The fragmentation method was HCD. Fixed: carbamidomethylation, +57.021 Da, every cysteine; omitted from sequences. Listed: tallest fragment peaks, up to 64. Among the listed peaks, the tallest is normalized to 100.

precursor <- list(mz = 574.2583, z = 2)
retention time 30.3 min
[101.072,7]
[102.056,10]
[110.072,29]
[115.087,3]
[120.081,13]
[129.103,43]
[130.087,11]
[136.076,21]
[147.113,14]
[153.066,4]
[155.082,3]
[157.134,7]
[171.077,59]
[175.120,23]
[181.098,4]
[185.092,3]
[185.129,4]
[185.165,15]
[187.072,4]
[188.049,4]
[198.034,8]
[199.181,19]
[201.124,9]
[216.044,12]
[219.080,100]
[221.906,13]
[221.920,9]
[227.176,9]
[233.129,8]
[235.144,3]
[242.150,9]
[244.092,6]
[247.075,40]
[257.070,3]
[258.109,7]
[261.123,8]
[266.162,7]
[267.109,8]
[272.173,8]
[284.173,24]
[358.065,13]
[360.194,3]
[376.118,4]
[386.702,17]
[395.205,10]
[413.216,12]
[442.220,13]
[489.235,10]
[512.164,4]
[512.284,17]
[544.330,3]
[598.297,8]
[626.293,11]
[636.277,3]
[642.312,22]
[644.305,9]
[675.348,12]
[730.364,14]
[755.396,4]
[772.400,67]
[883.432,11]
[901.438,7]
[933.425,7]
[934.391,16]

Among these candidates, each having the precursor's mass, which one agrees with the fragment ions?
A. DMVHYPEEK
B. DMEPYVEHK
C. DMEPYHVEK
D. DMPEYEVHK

Result: B, DMEPYVEHK. Matched ions (b and y): 3 for A, 10 for B, 8 for C and 6 for D.

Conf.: confident, 99%
Assignments:
  147.113 y1
  284.173 y2
  413.216 y3
  512.284 y4
  675.348 y5
  772.400 y6
  386.702 y6²⁺
  901.438 y7
  247.075 b2
  376.118 b3
  129.103 y1-H2O
  130.087 y1-NH3
  266.162 y2-H2O
  395.205 y3-H2O
  883.432 y7-H2O
  442.220 y7-H2O²⁺
  219.080 a2
  233.129 PY-CO internal
  261.123 PY internal
  267.109 EH internal
  360.194 PYV internal
  489.235 EPYV internal
  626.293 PYVEH internal
  102.056 imm. E
  110.072 imm. H
  136.076 imm. Y